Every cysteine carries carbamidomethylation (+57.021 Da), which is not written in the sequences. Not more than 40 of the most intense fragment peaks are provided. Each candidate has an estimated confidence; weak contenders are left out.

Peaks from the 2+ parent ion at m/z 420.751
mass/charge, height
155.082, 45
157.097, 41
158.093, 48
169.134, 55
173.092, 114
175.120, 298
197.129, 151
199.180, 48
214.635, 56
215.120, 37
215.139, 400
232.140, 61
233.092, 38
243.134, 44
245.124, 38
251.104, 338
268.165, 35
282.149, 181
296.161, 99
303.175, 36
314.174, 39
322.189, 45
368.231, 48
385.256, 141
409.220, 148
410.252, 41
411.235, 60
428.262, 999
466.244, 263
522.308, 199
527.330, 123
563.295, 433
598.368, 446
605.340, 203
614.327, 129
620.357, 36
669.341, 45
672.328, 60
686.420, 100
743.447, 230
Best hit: EIAVPVGR (0.99)
Elemental formula: C37H65N11O11
Calculated monoisotopic mass: 839.4865 Da
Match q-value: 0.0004
Protein match: DEK-C domain-containing protein (THAPSDRAFT_21941, B8BYV7)
Position in protein: 103-110
Precursor neutral mass: 839.487 Da
Order not shown by the fragments: E1-I2, P5-V6
Peak identities:
mz,ion
175.120,y1
232.140,y2
428.262,y4
214.635,y4++
527.330,y5
598.368,y6
243.134,b2
314.174,b3
158.093,y1-NH3
410.252,y4-H2O
411.235,y4-NH3
296.161,b3-H2O
215.139,a2
157.097,internal-VG
169.134,internal-VP-CO
197.129,internal-VP
268.165,internal-AVP

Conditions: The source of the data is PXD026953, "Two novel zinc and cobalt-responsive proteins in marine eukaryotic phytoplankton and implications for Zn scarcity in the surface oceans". Sample details: organism: Thalassiosira pseudonana; strain: CCMP1335; material: whole cells; treatment: cobalt added (no zinc); time: log phase; medium: EDTA-buffered trace metal seawater medium. Enzyme: trypsin. Recorded on Q Exactive.